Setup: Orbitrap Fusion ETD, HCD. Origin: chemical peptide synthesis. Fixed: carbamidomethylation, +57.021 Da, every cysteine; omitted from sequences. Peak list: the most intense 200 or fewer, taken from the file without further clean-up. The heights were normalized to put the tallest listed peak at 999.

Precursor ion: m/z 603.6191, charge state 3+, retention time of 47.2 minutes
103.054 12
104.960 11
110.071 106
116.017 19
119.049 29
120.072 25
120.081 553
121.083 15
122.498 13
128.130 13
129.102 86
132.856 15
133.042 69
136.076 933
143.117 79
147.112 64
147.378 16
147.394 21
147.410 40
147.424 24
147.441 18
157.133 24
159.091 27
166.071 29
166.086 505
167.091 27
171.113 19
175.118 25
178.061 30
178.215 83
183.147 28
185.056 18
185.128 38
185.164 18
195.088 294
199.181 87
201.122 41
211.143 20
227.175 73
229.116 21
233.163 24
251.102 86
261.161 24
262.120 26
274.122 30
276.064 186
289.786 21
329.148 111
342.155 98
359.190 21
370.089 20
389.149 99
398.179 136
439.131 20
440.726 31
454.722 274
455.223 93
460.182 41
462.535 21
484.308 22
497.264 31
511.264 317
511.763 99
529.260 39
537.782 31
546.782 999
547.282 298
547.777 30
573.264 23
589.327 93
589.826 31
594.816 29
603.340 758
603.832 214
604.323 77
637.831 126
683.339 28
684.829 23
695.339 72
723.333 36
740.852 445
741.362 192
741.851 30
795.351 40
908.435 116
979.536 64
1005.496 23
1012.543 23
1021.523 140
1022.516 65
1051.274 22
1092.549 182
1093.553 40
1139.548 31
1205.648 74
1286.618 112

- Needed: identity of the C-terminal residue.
  Phenylalanine (F)

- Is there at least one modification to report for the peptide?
  No modifications to list.

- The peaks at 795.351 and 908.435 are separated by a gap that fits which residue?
  That is a gap of 113.084, so it matches leucine or isoleucine (L/I) (residue mass 113.084).

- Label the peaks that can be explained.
  y1 +F at 166.086, y2 +Y at 329.148, b2 +GH at 195.088, b3 +F at 342.155, b7 at 795.351, b7 2+ at 398.179, b8 +L at 908.435, b8 2+ at 454.722, b9 +L at 1021.523, b9 2+ at 511.264, b10 +A at 1092.549, b10 2+ at 546.782, b11 +L at 1205.648, b12 2+ +C at 683.339, b13 2+ +D at 740.852, b10-H2O 2+ at 537.782, b11-NH3 2+ at 594.816, internal LA-CO at 157.133, internal LA at 185.128, internal LL-CO at 199.181, internal LL at 227.175, internal FN at 262.120, internal LC at 274.122, internal CD at 276.064, internal LCD at 389.149, internal CDY at 439.131, internal ALCD at 460.182, imm(H) at 110.071, imm(F) at 120.081, imm(C(cam)) at 133.042, imm(Y) at 136.076, imm(F) M+1 at 121.083, y1 M+1 at 167.091, b8 2+ M+1 at 455.223, b9 2+ M+1 at 511.763, b10 2+ M+1 at 547.282, b10 2+ M+2 at 547.777, b13 2+ M+1 at 741.362, b9 M+1 at 1022.516, b10 M+1 at 1093.553

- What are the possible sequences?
  GHFNTTHLLALCDYF
Certainty: 0.99
Other contenders: none in contention